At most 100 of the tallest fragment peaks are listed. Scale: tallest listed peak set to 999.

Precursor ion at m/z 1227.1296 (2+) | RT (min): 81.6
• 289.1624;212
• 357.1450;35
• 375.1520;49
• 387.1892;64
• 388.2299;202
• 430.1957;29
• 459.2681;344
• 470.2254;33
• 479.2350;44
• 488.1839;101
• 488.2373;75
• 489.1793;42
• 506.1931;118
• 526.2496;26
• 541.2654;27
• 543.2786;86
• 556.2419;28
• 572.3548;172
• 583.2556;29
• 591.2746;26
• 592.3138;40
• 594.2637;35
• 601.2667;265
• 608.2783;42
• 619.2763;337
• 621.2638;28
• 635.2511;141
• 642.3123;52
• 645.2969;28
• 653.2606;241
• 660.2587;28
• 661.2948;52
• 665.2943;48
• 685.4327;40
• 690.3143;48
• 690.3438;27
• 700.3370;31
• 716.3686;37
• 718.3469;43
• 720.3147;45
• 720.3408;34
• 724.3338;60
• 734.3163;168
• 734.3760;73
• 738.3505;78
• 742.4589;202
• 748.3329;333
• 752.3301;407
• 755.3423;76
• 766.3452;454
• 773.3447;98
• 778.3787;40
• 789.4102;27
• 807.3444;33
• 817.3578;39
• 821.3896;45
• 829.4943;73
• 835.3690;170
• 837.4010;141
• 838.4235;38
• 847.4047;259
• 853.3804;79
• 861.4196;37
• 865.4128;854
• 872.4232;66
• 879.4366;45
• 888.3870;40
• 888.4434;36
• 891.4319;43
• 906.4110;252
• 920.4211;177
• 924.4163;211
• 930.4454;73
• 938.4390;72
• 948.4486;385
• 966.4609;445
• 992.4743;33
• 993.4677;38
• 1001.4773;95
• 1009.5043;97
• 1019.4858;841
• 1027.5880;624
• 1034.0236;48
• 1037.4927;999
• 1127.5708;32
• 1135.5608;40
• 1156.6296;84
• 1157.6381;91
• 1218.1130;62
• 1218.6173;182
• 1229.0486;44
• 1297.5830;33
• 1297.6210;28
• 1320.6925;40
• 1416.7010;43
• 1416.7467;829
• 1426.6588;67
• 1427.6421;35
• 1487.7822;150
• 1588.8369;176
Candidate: ISADTMFVTAPYEPTSGIIAVNR - 99%
Modifications: none; Precursor error: +5.6 ppm; Matched intensity: 67%; Bonds covered: 16 of 22; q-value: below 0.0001; Neutral mass: 2452.245 Da
Peaks accounted for: 1037.4927 is b10, 865.4128 is b8, 1019.4858 is b10-H2O, 1416.7467 is y13, 1027.5880 is y10, 766.3452 is b7, 966.4609 is b9, 948.4486 is b9-H2O, 459.2681 is y4, 619.2763 is b6, 748.3329 is b7-H2O, 601.2667 is b6-H2O, 847.4047 is b8-H2O, 289.1624 is y2, 388.2299 is y3, 742.4589 is y7, 1218.6173 is precursor-NH3^2, 1588.8369 is y15, 572.3548 is y5, 1487.7822 is y14, 1009.5043 is a10, 1157.6381 is y11 13C, 1156.6296 is y11, 738.3505 is a7, 488.2373 is b5, 829.4943 is y8, 1426.6588 is b13, 387.1892 is b4, 1218.1130 is precursor-H2O^2, 375.1520 is internal-SADT, 1034.0236 is y19^2, 479.2350 is internal-TMFV, 685.4327 is y6, 470.2254 is b5-H2O, 1297.6210 is b12

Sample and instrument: This sample is of Adineta vaga origin. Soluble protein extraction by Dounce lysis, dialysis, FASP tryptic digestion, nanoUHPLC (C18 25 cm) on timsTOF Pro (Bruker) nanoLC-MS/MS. Sample details: material: whole animal soluble protein extract. The enzyme used for digestion was trypsin. Acquisition instrument: timsTOF Pro.